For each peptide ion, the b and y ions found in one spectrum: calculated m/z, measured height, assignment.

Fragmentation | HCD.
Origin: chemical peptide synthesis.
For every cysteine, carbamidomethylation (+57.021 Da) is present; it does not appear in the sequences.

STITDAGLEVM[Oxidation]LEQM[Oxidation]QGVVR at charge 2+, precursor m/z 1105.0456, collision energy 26
1. 1620.8083(42) <y14>
2. 1450.7029(70) <y12>
3. 1376.6614(9) <b13>
4. 1321.6603(80) <y11>
5. 1247.6188(21) <b12>
6. 1222.5918(100) <y10>
7. 1134.5347(9) <b11>
8. 1075.5564(54) <y9>
9. 1011.0057(8) <y18++>
10. 987.4993(28) <b10>
11. 962.4724(62) <y8>
12. 954.4637(33) <y17++>
13. 903.9399(12) <y16++>
14. 888.4309(37) <b9>
15. 846.4264(22) <y15++>
16. 833.4298(69) <y7>
17. 810.9078(7) <y14++>
18. 759.3883(31) <b8>
19. 705.3712(32) <y6>
20. 646.3043(13) <b7>
21. 589.2828(22) <b6>
22. 558.3358(29) <y5>
23. 518.2457(11) <b5>
24. 430.2773(33) <y4>
25. 403.2187(8) <b4>
26. 373.2558(8) <y3>
27. 274.1874(52) <y2>
28. 175.1190(55) <y1>

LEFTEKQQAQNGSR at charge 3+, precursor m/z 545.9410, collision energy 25
1. 888.4282(3) <y8>
2. 761.8658(18) <y13++>
3. 760.3696(3) <y7>
4. 697.3445(100) <y12++>
5. 632.3110(6) <y6>
6. 623.8104(24) <y11++>
7. 573.2865(7) <y10++>
8. 561.2739(7) <y5>
9. 508.7652(6) <y9++>
10. 502.7560(1) <b8++>
11. 433.2154(6) <y4>
12. 390.2024(2) <b3>
13. 319.1725(2) <y3>
14. 243.1339(31) <b2>

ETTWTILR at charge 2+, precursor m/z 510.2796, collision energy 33
1. 890.5094(4) <y7>
2. 789.4617(40) <y6>
3. 688.4141(47) <y5>
4. 502.3347(100) <y4>
5. 401.2871(26) <y3>
6. 344.7107(2) <y5++>
7. 332.1452(1) <b3>
8. 288.2030(18) <y2>
9. 231.0975(5) <b2>
10. 175.1190(17) <y1>

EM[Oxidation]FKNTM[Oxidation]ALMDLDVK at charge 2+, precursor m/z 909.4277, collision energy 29
1. 1541.7703(12) <y13>
2. 1266.6068(38) <y11>
3. 1152.5640(18) <y10>
4. 904.4808(21) <y8>
5. 844.9064(11) <y14++>
6. 771.3887(24) <y13++>
7. 720.3597(25) <y6>
8. 697.8546(13) <y12++>
9. 589.3192(28) <y5>
10. 474.2922(41) <y4>
11. 424.1537(12) <b3>
12. 361.2082(22) <y3>
13. 277.0853(34) <b2>
14. 246.1812(100) <y2>
15. 147.1128(49) <y1>

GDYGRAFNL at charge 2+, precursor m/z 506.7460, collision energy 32
1. 881.3900(73) <b8>
2. 840.4363(75) <y7>
3. 767.3471(51) <b7>
4. 677.3729(100) <y6>
5. 620.2787(19) <b6>
6. 549.2416(22) <b5>
7. 420.7218(4) <y7++>
8. 246.1448(19) <y2>
9. 173.0557(27) <b2>
10. 132.1019(42) <y1>

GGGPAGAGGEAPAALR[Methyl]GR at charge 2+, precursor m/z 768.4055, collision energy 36
1. 1196.6494(46) <y13>
2. 1139.6279(22) <y12>
3. 1068.5908(77) <y11>
4. 1011.5694(24) <y10>
5. 825.5054(74) <y8>
6. 782.3428(11) <b11>
7. 754.4683(50) <y7>
8. 739.8948(30) <y17++>
9. 711.3840(76) <y16++>
10. 682.8733(100) <y15++>
11. 598.8284(59) <y13++>
12. 586.3784(8) <y5>
13. 570.3176(42) <y12++>
14. 534.7991(33) <y11++>
15. 506.2883(8) <y10++>
16. 468.2201(40) <b7>
17. 397.1830(57) <b6>
18. 340.1616(70) <b5>
19. 269.1244(70) <b4>
20. 232.1404(74) <y2>
21. 175.1190(35) <y1>
22. 172.0717(7) <b3>

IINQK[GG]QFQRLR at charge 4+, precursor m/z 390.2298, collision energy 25
1. 666.3682(91) <y9++>
2. 609.3467(96) <y8++>
3. 545.3174(67) <y7++>
4. 482.2759(73) <y10+++>
5. 469.2769(3) <b4>
6. 461.9334(1) <b10+++>
7. 444.5812(66) <y9+++>
8. 424.2485(100) <y6++>
9. 406.5669(24) <y8+++>
10. 363.8807(3) <y7+++>
11. 360.2192(34) <y5++>
12. 341.2183(4) <b3>
13. 288.2030(2) <y2>
14. 286.6850(4) <y4++>
15. 227.1754(19) <b2>
16. 222.6557(2) <y3++>
17. 175.1190(6) <y1>

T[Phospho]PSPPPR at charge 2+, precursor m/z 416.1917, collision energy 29
1. 650.3621(27) <y6>
2. 553.3093(40) <y5>
3. 466.2773(100) <y4>
4. 369.2245(67) <y3>
5. 325.6847(9) <y6++>
6. 279.0740(8) <b2>
7. 272.1717(16) <y2>
8. 233.6423(51) <y4++>
9. 175.1190(9) <y1>

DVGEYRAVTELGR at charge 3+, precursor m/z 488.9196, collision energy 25
1. 625.8280(100) <y11++>
2. 597.3173(3) <y10++>
3. 575.3148(3) <y5>
4. 532.7960(8) <y9++>
5. 345.2245(2) <y3>
6. 215.1026(9) <b2>

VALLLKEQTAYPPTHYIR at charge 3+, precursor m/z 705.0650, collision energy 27
1. 1230.7092(13) <b11>
2. 1117.5789(3) <y9>
3. 1067.6459(15) <b10>
4. 1046.5417(8) <y8>
5. 1007.5596(3) <y17++>
6. 996.6088(2) <b9>
7. 972.0411(7) <y16++>
8. 915.4991(7) <y15++>
9. 895.5612(3) <b8>
10. 883.4785(70) <y7>
11. 858.9570(8) <y14++>
12. 802.4150(7) <y13++>
13. 786.4257(27) <y6>
14. 767.5026(2) <b7>
15. 738.3675(2) <y12++>
16. 689.3729(2) <y5>
17. 609.8170(1) <y10++>
18. 588.3253(2) <y4>
19. 559.2931(2) <y9++>
20. 534.3266(3) <b10++>
21. 523.7745(9) <y8++>
22. 510.3650(5) <b5>
23. 498.8080(5) <b9++>
24. 442.2429(100) <y7++>
25. 397.2809(7) <b4>
26. 393.7165(4) <y6++>
27. 284.1969(11) <b3>
28. 175.1190(2) <y1>
29. 171.1128(10) <b2>

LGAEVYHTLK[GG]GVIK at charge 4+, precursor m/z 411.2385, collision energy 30
1. 1172.6786(7) <y9>
2. 1009.6153(19) <y8>
3. 872.5564(56) <y7>
4. 871.4308(11) <b8>
5. 771.5087(25) <y6>
6. 736.4170(35) <y12++>
7. 700.8984(92) <y11++>
8. 658.4246(23) <y5>
9. 636.3771(80) <y10++>
10. 586.8430(69) <y9++>
11. 510.2876(7) <y13+++>
12. 505.3113(78) <y8++>
13. 491.2804(8) <y12+++>
14. 416.2867(85) <y4>
15. 371.1925(9) <b4>
16. 359.2653(8) <y3>
17. 329.7159(4) <y5++>
18. 260.1969(71) <y2>
19. 242.1499(12) <b3>
20. 171.1128(68) <b2>
21. 147.1128(100) <y1>

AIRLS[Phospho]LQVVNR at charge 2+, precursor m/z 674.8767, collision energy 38
1. 961.5231(9) <b8>
2. 728.4413(33) <y6>
3. 615.3573(25) <y5>
4. 487.2987(19) <y4>
5. 454.3136(7) <b4>
6. 388.2303(24) <y3>
7. 341.2296(51) <b3>
8. 289.1619(12) <y2>
9. 185.1284(28) <b2>
10. 175.1190(100) <y1>

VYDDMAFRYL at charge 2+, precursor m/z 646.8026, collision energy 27
1. 1193.5295(25) <y9>
2. 1161.5034(2) <b9>
3. 1030.4662(100) <y8>
4. 998.4400(6) <b8>
5. 915.4393(28) <y7>
6. 800.4124(22) <y6>
7. 695.2705(1) <b6>
8. 669.3719(32) <y5>
9. 624.2334(1) <b5>
10. 598.3348(22) <y4>
11. 597.2684(2) <y9++>
12. 499.7237(2) <b8++>
13. 493.1929(6) <b4>
14. 451.2664(8) <y3>
15. 378.1660(7) <b3>
16. 295.1652(3) <y2>
17. 263.1390(16) <b2>
18. 132.1019(1) <y1>

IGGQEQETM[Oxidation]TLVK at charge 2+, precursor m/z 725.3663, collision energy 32
1. 1336.6414(30) <y12>
2. 1303.6199(2) <b12>
3. 1279.6199(10) <y11>
4. 1222.5984(4) <y10>
5. 1204.5514(6) <b11>
6. 1094.5398(98) <y9>
7. 1091.4674(9) <b10>
8. 990.4197(4) <b9>
9. 965.4972(98) <y8>
10. 843.3843(3) <b8>
11. 837.4387(100) <y7>
12. 742.3366(8) <b7>
13. 708.3961(89) <y6>
14. 668.8243(15) <y12++>
15. 640.3135(3) <y11++>
16. 613.2940(11) <b6>
17. 611.8029(5) <y10++>
18. 607.3484(29) <y5>
19. 547.7736(2) <y9++>
20. 485.2354(20) <b5>
21. 483.2522(3) <y8++>
22. 460.3130(43) <y4>
23. 359.2653(28) <y3>
24. 356.1928(46) <b4>
25. 246.1812(64) <y2>
26. 228.1343(17) <b3>
27. 171.1128(50) <b2>
28. 147.1128(81) <y1>